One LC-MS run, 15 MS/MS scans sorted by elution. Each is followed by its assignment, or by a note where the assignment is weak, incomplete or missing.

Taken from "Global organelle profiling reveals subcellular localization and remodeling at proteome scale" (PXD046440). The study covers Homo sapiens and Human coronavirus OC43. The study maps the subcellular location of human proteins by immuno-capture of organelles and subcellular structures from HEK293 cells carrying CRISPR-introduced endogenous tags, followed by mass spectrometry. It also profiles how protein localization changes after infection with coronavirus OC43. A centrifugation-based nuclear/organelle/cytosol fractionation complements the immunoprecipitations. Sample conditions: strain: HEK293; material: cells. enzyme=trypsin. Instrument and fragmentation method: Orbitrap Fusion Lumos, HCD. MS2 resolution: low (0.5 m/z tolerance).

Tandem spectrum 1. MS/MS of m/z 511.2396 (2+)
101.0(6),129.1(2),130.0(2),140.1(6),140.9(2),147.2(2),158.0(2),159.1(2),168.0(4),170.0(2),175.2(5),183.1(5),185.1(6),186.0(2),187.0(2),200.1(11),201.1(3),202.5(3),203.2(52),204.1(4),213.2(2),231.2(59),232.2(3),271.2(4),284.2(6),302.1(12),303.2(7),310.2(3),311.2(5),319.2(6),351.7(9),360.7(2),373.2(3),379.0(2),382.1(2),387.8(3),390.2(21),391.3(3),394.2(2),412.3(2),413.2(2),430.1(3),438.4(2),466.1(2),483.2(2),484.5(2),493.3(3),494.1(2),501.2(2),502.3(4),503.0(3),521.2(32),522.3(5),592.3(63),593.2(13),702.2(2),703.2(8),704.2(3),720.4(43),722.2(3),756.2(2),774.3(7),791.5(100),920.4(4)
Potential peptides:
* TEAQAMSGAR (confidence 99%)
Elemental formula: C39H68N14O16S; Calculated monoisotopic mass: 1020.4658 Da; Bonds covered: 8 of 9; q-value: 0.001
Identified fragments:
175.2	y1
203.2	a2
213.2	b2-H2O
231.2	b2
284.2	b3-H2O
302.1	b3
303.2	y3
351.7	y7-H2O^2
360.7	y7^2
373.2	y4-NH3
390.2	y4
391.3	y4 13C
412.3	b4-H2O
413.2	b4-NH3
430.1	b4
483.2	b5-H2O
501.2	b5
502.3	parent-H2O^2
521.2	y5
522.3	y5 13C
592.3	y6
593.2	y6 13C
720.4	y7
774.3	y8-NH3
791.5	y8
920.4	y9

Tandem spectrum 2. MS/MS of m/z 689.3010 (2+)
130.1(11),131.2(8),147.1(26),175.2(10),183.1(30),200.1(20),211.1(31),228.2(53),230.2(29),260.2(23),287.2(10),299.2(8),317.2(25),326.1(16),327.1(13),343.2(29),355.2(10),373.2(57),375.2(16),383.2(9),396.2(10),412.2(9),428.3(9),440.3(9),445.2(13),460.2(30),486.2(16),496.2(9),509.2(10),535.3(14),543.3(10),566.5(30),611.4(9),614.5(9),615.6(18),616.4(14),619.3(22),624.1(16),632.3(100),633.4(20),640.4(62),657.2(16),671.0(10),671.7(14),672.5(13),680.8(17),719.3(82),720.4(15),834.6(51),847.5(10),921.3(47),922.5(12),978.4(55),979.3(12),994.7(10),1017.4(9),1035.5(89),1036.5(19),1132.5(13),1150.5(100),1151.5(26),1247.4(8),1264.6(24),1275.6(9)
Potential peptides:
* LNN(deam)GGSDSPC(cam)DLK (confidence 99%)
Elemental formula: C54H88N16O24S; Calculated monoisotopic mass: 1376.5878 Da; Bonds covered: 12 of 12; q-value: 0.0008
Identified fragments:
130.1	y1-NH3
147.1	y1
200.1	a2
211.1	b2-NH3
228.2	b2
260.2	y2
326.1	b3-NH3
343.2	b3
375.2	y3
383.2	b4-NH3
440.3	b5-NH3
535.3	y4
632.3	y5
633.4	y5 13C
719.3	y6
720.4	y6 13C
834.6	y7
921.3	y8
978.4	y9
979.3	y9 13C
1035.5	y10
1036.5	y10 13C
1132.5	y11-H2O
1150.5	y11
1151.5	y11 13C
1264.6	y12

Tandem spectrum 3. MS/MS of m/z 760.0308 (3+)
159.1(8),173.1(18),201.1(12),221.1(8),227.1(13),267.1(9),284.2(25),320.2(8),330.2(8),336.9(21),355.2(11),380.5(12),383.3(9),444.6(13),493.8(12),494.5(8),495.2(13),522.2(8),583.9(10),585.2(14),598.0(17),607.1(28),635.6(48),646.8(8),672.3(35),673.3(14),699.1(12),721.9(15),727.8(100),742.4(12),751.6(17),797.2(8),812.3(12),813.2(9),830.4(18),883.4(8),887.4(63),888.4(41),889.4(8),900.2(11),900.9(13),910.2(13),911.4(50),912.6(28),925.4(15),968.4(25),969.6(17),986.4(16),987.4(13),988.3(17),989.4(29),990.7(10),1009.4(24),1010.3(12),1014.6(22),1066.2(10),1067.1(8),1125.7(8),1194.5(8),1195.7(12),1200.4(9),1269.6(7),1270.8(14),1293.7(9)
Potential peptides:
* SAAS(ph)REDLVGPEVGASPQSGRK (confidence 55%)
* S(ph)AASREDLVGPEVGASPQSGRK (confidence 40%)
The peaks do not settle the modification site.
Identified fragments for the first candidate:
159.1	b2
336.9	y6^2
493.8	y10^2
494.5	y15^3
598.0	b12-H3PO4^2 or y12-H2O^2
607.1	y12^2
635.6	y13^2
646.8	b12^2
672.3	y6
673.3	y6 13C
727.8	parent-H3PO4^3
797.2	b7
812.3	b8-H3PO4
830.4	y8
887.4	y9
888.4	y9 13C
910.2	b8
911.4	b9-H3PO4 or b19-H3PO4^2
968.4	b10-H3PO4 or y10-H2O
986.4	y10
987.4	y10 13C
988.3	b20^2
1009.4	b9
1010.3	b9 13C
1194.5	b12-H3PO4
1269.6	y13

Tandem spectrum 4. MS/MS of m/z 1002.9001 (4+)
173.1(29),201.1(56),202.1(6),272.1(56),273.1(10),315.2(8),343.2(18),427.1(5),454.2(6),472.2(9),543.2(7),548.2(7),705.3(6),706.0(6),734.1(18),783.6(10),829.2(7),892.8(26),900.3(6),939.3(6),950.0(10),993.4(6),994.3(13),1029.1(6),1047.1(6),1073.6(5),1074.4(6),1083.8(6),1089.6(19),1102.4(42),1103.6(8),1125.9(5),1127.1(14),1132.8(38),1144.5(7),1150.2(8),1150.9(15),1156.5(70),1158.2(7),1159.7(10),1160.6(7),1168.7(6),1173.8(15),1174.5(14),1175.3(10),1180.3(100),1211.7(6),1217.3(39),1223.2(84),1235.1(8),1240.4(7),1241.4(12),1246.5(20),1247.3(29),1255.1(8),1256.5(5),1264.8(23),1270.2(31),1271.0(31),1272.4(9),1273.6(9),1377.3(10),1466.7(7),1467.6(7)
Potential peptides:
* AEAAEAAEERLDC(cam)C(cam)NDGC(cam)SDSMVGHNEEASGHNGETK picked at isotope +1 (confidence 95%)
Elemental formula: C153H239N51O68S4; Calculated monoisotopic mass: 4006.5694 Da; Bonds covered: 21 of 36; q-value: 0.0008
Identified fragments:
173.1	a2
201.1	b2
272.1	b3
315.2	a4
343.2	b4
454.2	b5-H2O
472.2	b5
543.2	b6
548.2	y5
705.3	y13^2
734.1	y14^2
783.6	y15^2
829.2	y8
892.8	y17^2
900.3	y9
950.0	y18^2
993.4	y19^2
994.3	y27^3
1073.6	y20^2
1089.6	b30^3 or y29^3
1102.4	y21^2
1150.9	y22-NH3^2 or y22-H2O^2
1156.5	b21^2
1159.7	y22^2
1173.8	y32-H2O^3 or y32-NH3^3
1246.5	y34^3
1256.5	b12
1270.2	y35^3
1272.4	y12
1466.7	y14
1467.6	y14 13C

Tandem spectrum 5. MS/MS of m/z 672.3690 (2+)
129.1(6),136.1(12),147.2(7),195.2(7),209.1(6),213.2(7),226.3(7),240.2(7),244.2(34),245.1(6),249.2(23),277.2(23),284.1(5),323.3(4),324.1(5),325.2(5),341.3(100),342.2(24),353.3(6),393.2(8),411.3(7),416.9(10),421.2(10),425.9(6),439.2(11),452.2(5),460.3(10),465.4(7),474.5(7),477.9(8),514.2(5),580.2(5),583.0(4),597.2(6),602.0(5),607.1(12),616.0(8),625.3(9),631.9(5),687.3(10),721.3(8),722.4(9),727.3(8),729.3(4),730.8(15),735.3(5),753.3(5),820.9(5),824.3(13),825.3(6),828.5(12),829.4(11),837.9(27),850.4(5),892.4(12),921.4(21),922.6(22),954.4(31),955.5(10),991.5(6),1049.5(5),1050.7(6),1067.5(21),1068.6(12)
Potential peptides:
* PAALVYSQPEIR (confidence 85%)
Elemental formula: C61H98N16O18; Calculated monoisotopic mass: 1342.7245 Da; Bonds covered: 5 of 11; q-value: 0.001
Identified fragments:
136.1	Imm-Y
240.2	b3
325.2	a4
353.3	b4
452.2	b5
514.2	y4
597.2	b6-H2O
625.3	y5-NH3
729.3	y6
892.4	y7
991.5	y8

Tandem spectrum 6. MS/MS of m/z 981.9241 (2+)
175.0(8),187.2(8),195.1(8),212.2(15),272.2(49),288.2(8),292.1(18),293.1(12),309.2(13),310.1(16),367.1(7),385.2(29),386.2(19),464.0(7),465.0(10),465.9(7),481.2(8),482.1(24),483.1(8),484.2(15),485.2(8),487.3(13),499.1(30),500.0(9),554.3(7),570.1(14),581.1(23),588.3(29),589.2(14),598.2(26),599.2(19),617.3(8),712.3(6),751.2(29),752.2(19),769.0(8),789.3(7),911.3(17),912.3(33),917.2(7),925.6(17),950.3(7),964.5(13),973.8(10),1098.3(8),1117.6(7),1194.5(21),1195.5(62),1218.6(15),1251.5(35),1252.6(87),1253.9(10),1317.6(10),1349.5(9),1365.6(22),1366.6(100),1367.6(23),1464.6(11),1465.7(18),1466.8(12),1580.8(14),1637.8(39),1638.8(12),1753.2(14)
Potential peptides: no peptide assigned

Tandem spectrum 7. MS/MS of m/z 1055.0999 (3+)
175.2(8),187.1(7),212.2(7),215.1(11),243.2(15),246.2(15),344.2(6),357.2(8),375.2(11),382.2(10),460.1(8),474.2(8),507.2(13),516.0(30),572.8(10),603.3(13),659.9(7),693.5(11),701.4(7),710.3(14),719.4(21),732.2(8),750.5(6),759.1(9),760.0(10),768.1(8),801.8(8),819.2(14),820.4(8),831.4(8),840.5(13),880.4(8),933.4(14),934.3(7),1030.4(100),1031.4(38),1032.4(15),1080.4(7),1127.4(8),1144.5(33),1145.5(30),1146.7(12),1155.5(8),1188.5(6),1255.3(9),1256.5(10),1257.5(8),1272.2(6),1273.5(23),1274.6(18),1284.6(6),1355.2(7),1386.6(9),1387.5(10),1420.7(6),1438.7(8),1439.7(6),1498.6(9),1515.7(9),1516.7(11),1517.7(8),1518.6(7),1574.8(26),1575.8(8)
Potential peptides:
* DNDDDQS(ph)DKGTYTIELENPNSEEVEAR (confidence 65%)
* DNDDDQSDKGT(ph)YTIELENPNSEEVEAR (confidence 20%)
* DNDDDQSDKGTYT(ph)IELENPNSEEVEAR (confidence 5%)
The peaks do not settle the modification site.
Identified fragments for the first candidate:
175.2	y1
246.2	y2
357.2	y3-H2O
375.2	y3
460.1	b4
474.2	y4
516.0	y9^2
572.8	y10^2
603.3	y5
719.4	b13-H3PO4^2
732.2	y6
768.1	b13^2
819.2	y7
820.4	y7 13C
840.5	b15-H3PO4^2
880.4	b15-H2O^2
933.4	y8
934.3	y8 13C
1030.4	y9
1031.4	y9 13C
1127.4	y10-NH3
1144.5	y10
1256.5	y11-NH3
1257.5	y11-NH3 13C
1273.5	y11
1274.6	y11 13C
1386.6	y12
1498.6	y13-NH3
1515.7	y13

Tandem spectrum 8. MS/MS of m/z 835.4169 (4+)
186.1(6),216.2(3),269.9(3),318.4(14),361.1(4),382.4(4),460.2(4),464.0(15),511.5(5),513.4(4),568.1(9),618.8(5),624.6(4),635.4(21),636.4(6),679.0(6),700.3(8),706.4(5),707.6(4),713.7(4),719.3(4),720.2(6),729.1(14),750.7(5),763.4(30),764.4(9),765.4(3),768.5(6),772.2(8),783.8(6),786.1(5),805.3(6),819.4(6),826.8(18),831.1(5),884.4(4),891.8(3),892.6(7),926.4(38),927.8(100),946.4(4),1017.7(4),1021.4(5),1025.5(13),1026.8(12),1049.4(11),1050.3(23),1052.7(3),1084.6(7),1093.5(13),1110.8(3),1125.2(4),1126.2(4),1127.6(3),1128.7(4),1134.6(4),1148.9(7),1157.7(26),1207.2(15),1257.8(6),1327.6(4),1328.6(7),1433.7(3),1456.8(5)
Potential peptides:
* FERPQYAEILADHPDAPM(ox)SQVYGAPHLLR picked at isotope +1 (confidence 98%)
Elemental formula: C150H225N41O44S; Calculated monoisotopic mass: 3336.6350 Da; Bonds covered: 12 of 28; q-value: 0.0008
Identified fragments:
318.4	y5^2
464.0	y8^2
568.1	b9^2
635.4	y5
636.4	y5 13C
706.4	y6
729.1	b19^3
763.4	y7
764.4	y7 13C
826.8	y15-H2O^2
884.4	y16^2
926.4	y8
927.8	b16^2
1021.4	b8
1025.5	y9
1049.4	b18^2
1093.5	b19^2 or y20-H2O^2
1134.6	b9
1433.7	b12

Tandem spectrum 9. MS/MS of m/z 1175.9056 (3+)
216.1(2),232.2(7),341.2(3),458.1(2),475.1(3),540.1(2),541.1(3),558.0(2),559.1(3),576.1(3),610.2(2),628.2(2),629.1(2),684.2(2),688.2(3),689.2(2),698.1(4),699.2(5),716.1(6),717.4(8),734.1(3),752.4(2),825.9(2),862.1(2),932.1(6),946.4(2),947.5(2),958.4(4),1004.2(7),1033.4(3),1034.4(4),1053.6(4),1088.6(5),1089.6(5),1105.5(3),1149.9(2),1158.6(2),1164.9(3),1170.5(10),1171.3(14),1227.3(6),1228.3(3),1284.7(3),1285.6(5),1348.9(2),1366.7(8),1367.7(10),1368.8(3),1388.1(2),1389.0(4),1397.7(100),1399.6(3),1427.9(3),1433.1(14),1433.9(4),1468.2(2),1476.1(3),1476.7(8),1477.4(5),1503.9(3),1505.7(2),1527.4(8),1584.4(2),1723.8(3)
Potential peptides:
* SN(deam)GTNTSAPQDIYAVNGIAFHPVHGTLATVGSDGR (confidence 80%)
* SNGTN(deam)TSAPQDIYAVNGIAFHPVHGTLATVGSDGR (confidence 5%)
The peaks do not settle the modification site.
Identified fragments for the first candidate:
475.1	b5
576.1	b6
717.4	b8-NH3
946.4	y19^2
958.4	y10-H2O
1088.6	y22^2
1366.7	y14
1476.1	y29^2
1503.9	y15

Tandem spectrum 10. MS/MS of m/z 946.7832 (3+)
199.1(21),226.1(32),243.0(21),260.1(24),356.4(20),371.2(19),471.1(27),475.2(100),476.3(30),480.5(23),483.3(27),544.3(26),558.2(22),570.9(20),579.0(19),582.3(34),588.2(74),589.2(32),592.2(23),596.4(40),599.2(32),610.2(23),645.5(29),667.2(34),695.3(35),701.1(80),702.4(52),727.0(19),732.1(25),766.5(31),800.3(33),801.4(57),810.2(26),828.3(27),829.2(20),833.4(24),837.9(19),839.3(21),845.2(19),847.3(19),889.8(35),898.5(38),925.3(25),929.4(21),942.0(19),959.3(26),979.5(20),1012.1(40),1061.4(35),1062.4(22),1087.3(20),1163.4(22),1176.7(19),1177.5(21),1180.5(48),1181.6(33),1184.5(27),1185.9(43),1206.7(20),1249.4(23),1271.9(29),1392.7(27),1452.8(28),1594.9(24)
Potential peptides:
* PSNGDSSSINQSADSGGTDNFVLISQLK (confidence 99%)
Elemental formula: C117H188N34O48; Calculated monoisotopic mass: 2837.3315 Da; Bonds covered: 14 of 27; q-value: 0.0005
Identified fragments:
243.0	y2-NH3
260.1	y2
471.1	b5
475.2	y4
476.3	y4 13C
544.3	b11^2
558.2	b6
588.2	y5
589.2	y5 13C
701.1	y6
732.1	b8
800.3	y7
828.3	b9-NH3
833.4	y16^2
845.2	b9
889.8	b19^2
929.4	y8-H2O
959.3	b10
1061.4	y9
1062.4	y9 13C
1087.3	b11
1176.7	y10
1184.5	y23^2

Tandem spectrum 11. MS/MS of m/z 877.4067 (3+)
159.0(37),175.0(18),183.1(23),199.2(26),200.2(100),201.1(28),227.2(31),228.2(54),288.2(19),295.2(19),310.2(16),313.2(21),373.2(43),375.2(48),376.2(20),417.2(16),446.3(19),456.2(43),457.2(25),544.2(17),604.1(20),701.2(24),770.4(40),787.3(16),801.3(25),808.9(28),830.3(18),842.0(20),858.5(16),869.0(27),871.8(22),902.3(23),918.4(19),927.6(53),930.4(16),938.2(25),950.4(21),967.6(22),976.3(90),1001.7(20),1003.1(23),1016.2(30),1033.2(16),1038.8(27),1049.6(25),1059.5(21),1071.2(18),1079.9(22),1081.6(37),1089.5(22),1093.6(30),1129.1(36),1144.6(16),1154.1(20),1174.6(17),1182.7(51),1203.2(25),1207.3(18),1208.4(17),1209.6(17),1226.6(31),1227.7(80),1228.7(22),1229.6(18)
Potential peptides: no reliable match

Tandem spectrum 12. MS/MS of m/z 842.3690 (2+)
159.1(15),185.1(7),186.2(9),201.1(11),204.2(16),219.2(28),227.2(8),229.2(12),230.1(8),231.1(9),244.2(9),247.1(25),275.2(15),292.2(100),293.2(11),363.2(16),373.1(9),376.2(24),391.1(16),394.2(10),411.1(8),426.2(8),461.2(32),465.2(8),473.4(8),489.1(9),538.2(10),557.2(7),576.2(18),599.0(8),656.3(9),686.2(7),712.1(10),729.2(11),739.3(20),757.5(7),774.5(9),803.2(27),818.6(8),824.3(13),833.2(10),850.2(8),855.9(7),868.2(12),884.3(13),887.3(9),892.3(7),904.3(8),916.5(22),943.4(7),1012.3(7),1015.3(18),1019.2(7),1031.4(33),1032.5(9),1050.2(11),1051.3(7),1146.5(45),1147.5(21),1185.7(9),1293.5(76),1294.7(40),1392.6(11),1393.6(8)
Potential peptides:
* SGFVFDYEYDWAGK (confidence 99%)
Elemental formula: C81H102N16O24; Calculated monoisotopic mass: 1682.7253 Da; Bonds covered: 10 of 13; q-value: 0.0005
Identified fragments:
159.1	Imm-W
186.2	y2-H2O
204.2	y2
275.2	y3
292.2	b3
363.2	a4
373.1	b4-H2O
391.1	b4
461.2	y4
538.2	b5
576.2	y5
739.3	y6
833.2	parent-H2O^2
868.2	y7
1031.4	y8
1032.5	y8 13C
1146.5	y9
1147.5	y9 13C
1293.5	y10
1392.6	y11
1393.6	y11 13C

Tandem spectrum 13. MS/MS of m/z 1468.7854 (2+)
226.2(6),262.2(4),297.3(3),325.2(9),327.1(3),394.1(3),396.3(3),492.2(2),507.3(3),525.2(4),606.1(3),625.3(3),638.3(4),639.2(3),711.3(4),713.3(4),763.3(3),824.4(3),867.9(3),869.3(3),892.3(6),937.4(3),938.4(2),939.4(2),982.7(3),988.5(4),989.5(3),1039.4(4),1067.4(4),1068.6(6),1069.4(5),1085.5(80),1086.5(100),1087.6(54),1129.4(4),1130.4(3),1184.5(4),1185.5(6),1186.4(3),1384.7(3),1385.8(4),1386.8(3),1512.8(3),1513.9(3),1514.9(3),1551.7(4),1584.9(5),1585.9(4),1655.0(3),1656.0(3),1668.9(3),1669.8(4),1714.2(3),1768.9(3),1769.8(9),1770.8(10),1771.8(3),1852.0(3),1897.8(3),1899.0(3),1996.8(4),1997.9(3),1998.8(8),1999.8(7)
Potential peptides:
* EVAPQVSLLTQGGAAQSLVPPGASLATESR picked at isotope +2 (confidence 85%)
Elemental formula: C126H212N36O44; Calculated monoisotopic mass: 2933.5458 Da; Bonds covered: 14 of 29
Identified fragments:
262.2	y2
492.2	y4
507.3	b5-H2O
525.2	b5
711.3	b7
763.3	y7
824.4	b8
937.4	b9
938.4	b9 13C
988.5	y10
989.5	y10 13C
1067.4	y11-H2O
1068.6	y11-NH3
1069.4	y11-NH3 13C
1085.5	y11
1184.5	y12
1384.7	y14
1512.8	y15
1655.0	y17
1656.0	y17 13C
1768.9	y19

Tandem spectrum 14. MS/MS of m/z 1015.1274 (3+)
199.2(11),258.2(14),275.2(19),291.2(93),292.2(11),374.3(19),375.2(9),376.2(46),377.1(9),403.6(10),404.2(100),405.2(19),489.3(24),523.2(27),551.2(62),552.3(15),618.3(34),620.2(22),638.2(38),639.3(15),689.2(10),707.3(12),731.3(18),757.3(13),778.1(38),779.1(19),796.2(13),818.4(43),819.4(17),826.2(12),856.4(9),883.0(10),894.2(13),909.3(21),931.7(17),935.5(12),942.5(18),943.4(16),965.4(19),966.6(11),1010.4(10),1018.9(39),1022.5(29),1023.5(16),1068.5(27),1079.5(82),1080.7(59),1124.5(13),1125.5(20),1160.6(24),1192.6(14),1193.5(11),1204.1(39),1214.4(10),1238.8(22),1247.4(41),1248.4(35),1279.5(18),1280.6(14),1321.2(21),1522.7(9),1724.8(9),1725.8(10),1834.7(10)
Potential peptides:
* C(pyrocam)M(ox)LFSSALVSSHSDNESLGGFSIEDVQK (confidence 90%)
Calculated monoisotopic mass: 3042.3587 Da; Bonds covered: 21 of 27
Identified fragments:
258.2	y2-NH3
275.2	y2
291.2	b2
374.3	y3
376.2	a3
404.2	b3
405.2	b3 13C
489.3	y4
523.2	a4
551.2	b4
552.3	b4 13C
618.3	y5
620.2	b5-H2O
638.2	b5
639.3	b5 13C
707.3	b6-H2O
731.3	y6
796.2	b7
818.4	y7
883.0	b16^2
909.3	b8
931.7	y17^2
965.4	y8
1018.9	y19^2
1022.5	y9
1023.5	y9 13C
1068.5	y20^2
1079.5	y10
1124.5	y21^2
1192.6	y11
1193.5	y11 13C
1247.4	y24^2
1279.5	y12
1280.6	y12 13C
1522.7	y14
1724.8	y16
1725.8	y16 13C
1834.7	b17-NH3

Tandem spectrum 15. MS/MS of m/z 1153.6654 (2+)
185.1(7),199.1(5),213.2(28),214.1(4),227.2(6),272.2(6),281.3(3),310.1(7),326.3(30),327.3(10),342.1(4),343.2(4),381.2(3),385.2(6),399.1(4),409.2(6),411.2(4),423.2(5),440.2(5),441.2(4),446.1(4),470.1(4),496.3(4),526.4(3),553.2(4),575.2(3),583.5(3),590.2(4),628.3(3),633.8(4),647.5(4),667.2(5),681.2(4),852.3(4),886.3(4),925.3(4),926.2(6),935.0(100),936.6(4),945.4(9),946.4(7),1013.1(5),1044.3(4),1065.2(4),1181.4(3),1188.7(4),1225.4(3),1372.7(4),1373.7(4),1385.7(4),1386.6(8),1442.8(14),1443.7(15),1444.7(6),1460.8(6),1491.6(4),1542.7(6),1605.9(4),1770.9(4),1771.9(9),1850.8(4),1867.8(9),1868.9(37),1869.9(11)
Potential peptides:
* VLLLPPDVSALATQAEIESIVK (confidence 60%)
Identified fragments:
185.1	a2
213.2	b2
326.3	b3
411.2	a4
446.1	y4
575.2	y5
935.0	y18^2
1188.7	y11
1372.7	y13
1373.7	y13 13C
1442.8	y14-NH3
1443.7	y14-NH3 13C
1770.9	y17
1867.8	y18